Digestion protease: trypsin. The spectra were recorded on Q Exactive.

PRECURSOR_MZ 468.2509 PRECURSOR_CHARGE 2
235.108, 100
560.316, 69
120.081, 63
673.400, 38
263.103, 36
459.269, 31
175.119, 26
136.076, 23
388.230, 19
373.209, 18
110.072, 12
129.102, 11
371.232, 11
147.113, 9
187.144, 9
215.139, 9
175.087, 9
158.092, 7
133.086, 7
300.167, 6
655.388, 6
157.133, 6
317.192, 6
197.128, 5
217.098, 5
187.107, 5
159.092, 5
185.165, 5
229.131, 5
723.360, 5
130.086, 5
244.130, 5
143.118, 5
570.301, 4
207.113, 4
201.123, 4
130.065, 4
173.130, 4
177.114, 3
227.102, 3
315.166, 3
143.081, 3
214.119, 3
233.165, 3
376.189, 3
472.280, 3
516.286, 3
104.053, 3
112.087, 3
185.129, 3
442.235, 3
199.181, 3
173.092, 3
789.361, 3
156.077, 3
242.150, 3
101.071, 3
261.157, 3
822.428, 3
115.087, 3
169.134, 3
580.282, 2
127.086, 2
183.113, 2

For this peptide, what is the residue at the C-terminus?
Arginine, written R.

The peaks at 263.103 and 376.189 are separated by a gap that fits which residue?
The gap amounts to 113.086; the matching residue is leucine or isoleucine (L/I) at residue mass 113.084.

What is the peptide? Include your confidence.
DFLTAAAAR [0.99]

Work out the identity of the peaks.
{"a2": 235.108, "y6": 560.316, "immonium F": 120.081, "y7": 673.400, "b2": 263.103, "y5": 459.269, "y1": 175.119, "y4": 388.230, "int LT-CO": 187.144, "int LT": 215.139, "y1-NH3": 158.092, "y3-NH3": 300.167, "y7-H2O": 655.388, "y3": 317.192, "int LT-H2O": 197.128, "y2-NH3": 229.131, "int TAA": 244.130, "int TAAA": 315.166, "int AA": 143.081, "int AAA": 214.119, "b3": 376.189, "immonium R-NH3": 112.087, "int TA": 173.092, "int AA-CO": 115.087}

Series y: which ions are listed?
y1, y3, y4, y5, y6 and y7.